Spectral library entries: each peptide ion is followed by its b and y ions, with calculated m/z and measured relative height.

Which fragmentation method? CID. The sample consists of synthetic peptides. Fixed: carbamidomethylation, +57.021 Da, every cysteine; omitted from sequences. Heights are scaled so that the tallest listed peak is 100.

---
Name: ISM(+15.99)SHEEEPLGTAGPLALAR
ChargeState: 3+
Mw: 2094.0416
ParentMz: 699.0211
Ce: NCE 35
x: [201.123,246.156,272.184,320.711,348.159,349.221,351.150,359.240,384.740,415.671,430.277,435.191,435.264,463.775,480.192,528.719,543.361,568.843,572.250,585.261,613.772,633.364,640.414,664.295,697.436,699.814,701.292,728.325,762.407,768.473,776.851,830.335,833.393,869.520,874.452,926.542,947.970,959.378,1039.626,1056.430,1136.679,1169.514,1226.536,1265.721,1327.583,1398.621,1455.642]
i: [1,4,1,15,1,2,4,10,3,1,12,6,6,5,4,39,6,29,8,57,26,4,78,63,1,1,1,100,1,39,1,8,7,30,1,32,1,49,2,5,1,25,5,1,1,1,5]
ion: ["b2","y2","y5++","y6++","b3","y7++","b6++","y3","y8++","b7++","y4","b4","y9++","y10++","b8++","b9++","y5","y12++","b5","b10++","b11++","y13++","y6","b12++","y7","b13++","b6","b14++","y15++","y8","b15++","b7","b16++","y9","y17++","y10","y18++","b8","y11","b9","y12","b10","b11","y13","b12","b13","b14"]

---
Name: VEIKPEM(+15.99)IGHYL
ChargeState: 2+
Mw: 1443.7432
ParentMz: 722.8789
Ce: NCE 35
x: [229.118,295.165,342.202,375.186,422.218,432.224,470.297,488.234,489.246,507.270,552.281,567.350,575.800,602.330,608.823,657.332,673.345,696.393,749.365,843.428,878.408,956.512,975.460,1013.534,1103.555,1150.593,1216.639,1313.656,1345.682]
i: [12,4,8,1,1,5,3,5,8,1,16,2,47,4,55,42,6,4,4,3,2,9,100,9,10,8,5,1,1]
ion: ["b2","y2","b3","y6++","b7++","y3","b4","y8++","y4","b9++","y9++","b5","b10++","y5","y10++","b11++","y11++","b6","y6","b7","y7","b8","y8","b9","y9","b10","y10","b11","y11"]

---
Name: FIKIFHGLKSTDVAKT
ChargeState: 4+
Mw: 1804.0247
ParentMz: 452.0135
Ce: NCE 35
x: [195.131,209.637,248.160,261.160,262.827,281.834,283.827,317.674,319.198,319.529,340.529,361.190,362.227,386.216,389.255,391.238,393.737,418.266,422.247,424.920,425.237,435.238,463.263,472.933,478.789,481.779,496.285,502.339,510.290,515.631,519.964,533.293,542.837,553.326,562.663,578.820,586.353,634.341,636.877,649.407,652.354,694.390,708.896,721.373,743.924,779.443,786.466,849.468,956.572,962.552,1019.573,1084.667,1156.632,1171.699]
i: [2,1,1,10,1,1,1,1,4,4,1,1,1,11,6,1,20,10,5,15,15,3,15,5,1,6,8,14,78,100,4,5,6,12,11,2,2,2,4,18,4,8,9,4,7,24,1,1,2,1,1,1,1,1]
ion: ["b3++","y4++","y2","b2","b6+++","b7+++","y8+++","y6++","y3","b8+++","y10+++","y7++","b9+++","y11+++","b3","b10+++","b6++","y4","b7++","b11+++","y8++","y12+++","b12+++","y13+++","b8++","y9++","b13+++","b4","y10++","y14+++","b14+++","y5","b9++","y15+++","b15+++","y11++","b10++","y6","b11++","b5","y12++","b12++","y13++","y7","b13++","b14++","b6","y8","b8","y9","y10","b9","y11","b10"]

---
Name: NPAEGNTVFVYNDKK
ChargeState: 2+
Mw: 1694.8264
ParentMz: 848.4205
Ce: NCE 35
x: [275.208,283.140,390.235,412.183,457.243,469.204,504.278,557.301,583.247,614.322,642.833,667.341,684.295,707.354,742.873,766.409,775.368,783.363,791.399,913.478,930.432,1012.546,1029.500,1113.594,1192.563,1227.637,1284.658,1306.606,1413.701,1421.633,1484.738,1549.728]
i: [12,6,5,15,2,9,22,2,7,4,6,83,11,15,55,64,9,19,63,100,8,56,24,26,10,15,77,3,40,27,10,7]
ion: ["y2","b3","y3","b4","y7++","b5","y4","y9++","b6","y10++","y11++","y5","b7","y12++","y13++","y6","b14++","b8","y14++","y7","b9","y8","b10","y9","b11","y10","y11","b12","y12","b13","y13","b14"]

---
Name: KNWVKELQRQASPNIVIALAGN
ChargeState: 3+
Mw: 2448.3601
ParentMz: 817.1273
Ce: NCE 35
x: [243.145,261.119,264.650,328.698,374.203,393.219,429.224,445.241,528.293,558.325,655.870,656.388,657.393,691.389,734.905,770.477,776.434,783.431,785.430,832.976,840.452,896.995,897.497,898.515,946.529,961.545,981.573,1003.071,1011.079,1026.573,1038.589,1068.605,1095.131,1104.118,1130.650,1139.642,1159.161,1161.140,1182.674,1267.700,1310.733,1381.770,1423.802,1468.802,1793.987]
i: [1,3,1,1,4,1,1,6,1,5,3,3,3,8,20,3,1,2,1,1,4,28,28,2,56,2,7,71,3,1,100,3,80,5,52,1,39,11,11,1,1,1,1,1,1]
ion: ["b2","y3","b4++","b5++","y4","b6++","b3","y5","b4","y6","b10++","b5","y7","b11++","b12++","y8","y15++","b13++","b6","y16++","b14++","b15++","y17++","b7","b16++","y18++","y10","b17++","y19++","b8","b18++","y11","b19++","y20++","b20++","y12","b21++","y21++","b9","y13","b10","b11","y14","b12","y17"]

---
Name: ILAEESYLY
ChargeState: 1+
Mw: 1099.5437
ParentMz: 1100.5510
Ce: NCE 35
x: [427.255,458.229,545.261,556.298,643.330,674.303,803.346,806.393,874.383,919.477,987.467]
i: [2,1,1,7,19,4,4,77,14,100,1]
ion: ["b4","y3","y4","b5","b6","y5","y6","b7","y7","b8","y8"]

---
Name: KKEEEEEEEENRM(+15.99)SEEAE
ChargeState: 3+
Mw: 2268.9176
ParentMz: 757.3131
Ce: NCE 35
x: [219.098,257.197,258.145,322.666,348.140,386.240,387.187,434.179,451.709,477.183,491.201,515.282,516.230,555.722,564.215,580.751,620.243,644.325,645.273,684.765,702.294,711.250,749.286,773.368,780.345,813.807,853.862,867.351,878.328,897.378,902.410,942.850,961.900,981.394,1007.371,1026.421,1031.453,1061.939,1071.419,1110.437,1160.495,1239.479,1289.538,1368.522,1403.581,1559.682,1884.692,1922.792]
i: [2,1,1,1,2,1,1,1,1,1,1,1,2,1,1,4,1,1,5,49,7,1,1,1,6,1,10,2,1,9,1,1,40,3,1,100,2,73,2,1,1,1,1,1,1,1,1,1]
ion: ["y2","b2","b4++","b5++","y3","b3","b6++","y7++","b7++","y4","y8++","b4","b8++","y9++","y5","b9++","y10++","b5","b10++","y11++","b11++","y6","y12++","b6","b12++","y13++","b13++","y7","y14++","b14++","b7","y15++","b15++","y8","y16++","b16++","b8","b17++","y17++","y9","b9","y10","b10","y11","b11","b12","y15","b15"]

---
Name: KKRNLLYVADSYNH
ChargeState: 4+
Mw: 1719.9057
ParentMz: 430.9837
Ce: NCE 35
x: [129.102,138.438,156.077,176.452,207.153,214.147,217.095,251.841,257.197,260.611,264.174,270.120,306.196,318.125,339.219,353.643,362.898,377.258,401.240,403.177,413.298,433.183,458.790,484.605,484.709,488.913,508.324,520.215,522.619,527.341,531.611,541.251,543.843,597.793,601.356,635.242,640.425,644.872,706.279,726.404,753.509,783.425,805.348,916.573,1015.641,1086.678]
i: [1,1,5,1,1,1,1,2,1,9,1,17,3,13,23,9,97,2,49,1,6,1,37,3,3,1,100,17,2,1,2,1,41,1,28,24,1,3,3,1,1,1,1,1,1,1]
ion: ["b2++","b3+++","y1","b4+++","b3++","b5+++","y3++","b6+++","b2","y4++","b4++","y2","b7+++","y5++","b8+++","y6++","b9+++","b6++","b10+++","y7++","b3","y3","b7++","b12+++","y8++","y12+++","b8++","y4","b13+++","b4","y13+++","y9++","b9++","y10++","b10++","y5","b5","b11++","y6","b12++","b6","b13++","y7","b7","b8","b9"]

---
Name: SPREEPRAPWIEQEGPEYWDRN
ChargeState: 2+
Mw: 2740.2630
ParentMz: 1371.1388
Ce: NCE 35
x: [404.189,470.236,599.278,753.331,852.432,853.418,881.929,882.374,909.908,923.469,979.427,1020.522,1023.477,1036.448,1072.003,1136.525,1165.491,1169.548,1201.046,1227.062,1279.096,1293.549,1305.112,1319.686,1327.623,1422.592,1448.728,1535.676,1576.787,1705.829,1762.851,1818.808,1859.903,1889.845,1988.946]
i: [1,4,18,4,2,3,1,1,1,2,2,4,1,20,4,3,1,2,4,94,14,7,100,5,4,1,12,1,5,17,1,1,1,2,5]
ion: ["y3","b4","b5","y5","b7","b14++","b15++","y6","y14++","b8","y7","b9","y16++","y8","y17++","y18++","y9","b19++","y19++","b20++","y20++","y10","b21++","b11","y21++","y11","b12","y12","b13","b14","b15","y14","b16","y15","b17"]

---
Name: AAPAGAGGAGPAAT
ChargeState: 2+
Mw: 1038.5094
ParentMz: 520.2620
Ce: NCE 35
x: [191.103,240.134,262.140,311.171,359.193,368.193,416.214,439.230,487.251,496.251,544.273,553.273,601.294,624.310,672.331,681.331,729.353,778.384,800.390,849.421,897.442,920.458]
i: [3,4,1,10,7,7,24,87,3,8,7,4,100,26,8,10,18,1,1,13,1,24]
ion: ["y2","b3","y3","b4","y4","b5","y5","b6","y6","b7","y7","b8","y8","b9","y9","b10","y10","b11","y11","b12","y12","b13"]

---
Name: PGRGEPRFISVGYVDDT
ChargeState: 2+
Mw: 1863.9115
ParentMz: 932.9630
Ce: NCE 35
x: [311.183,350.119,368.204,449.188,449.238,497.247,505.780,549.296,594.299,598.830,612.251,627.341,636.317,669.273,708.873,749.365,750.401,758.407,768.341,815.920,855.373,855.926,873.434,884.437,897.469,968.457,1010.553,1097.585,1115.526,1196.653,1253.675,1271.627,1368.679,1497.722,1515.807,1554.743,1630.834,1710.845]
i: [1,1,1,1,1,11,1,1,1,1,1,1,1,1,2,1,2,3,2,60,1,3,100,1,1,1,1,1,1,1,1,1,12,1,1,1,1,1]
ion: ["b3","y3","b4","y4","b8++","b5","b9++","b10++","b6","b11++","y5","b12++","y11++","y6","b13++","y13++","b7","b14++","y7","b15++","y8","y15++","b16++","y16++","b8","y9","b9","b10","y10","b11","b12","y11","y12","y13","b14","y14","b15","y15"]

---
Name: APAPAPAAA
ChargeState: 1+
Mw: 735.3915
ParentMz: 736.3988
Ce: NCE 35
x: [232.129,240.134,329.182,337.187,400.219,408.224,497.272,505.277,568.309,576.314,647.351,665.362]
i: [1,14,55,20,3,65,100,5,22,25,49,8]
ion: ["y3","b3","y4","b4","y5","b5","y6","b6","y7","b7","b8","y8"]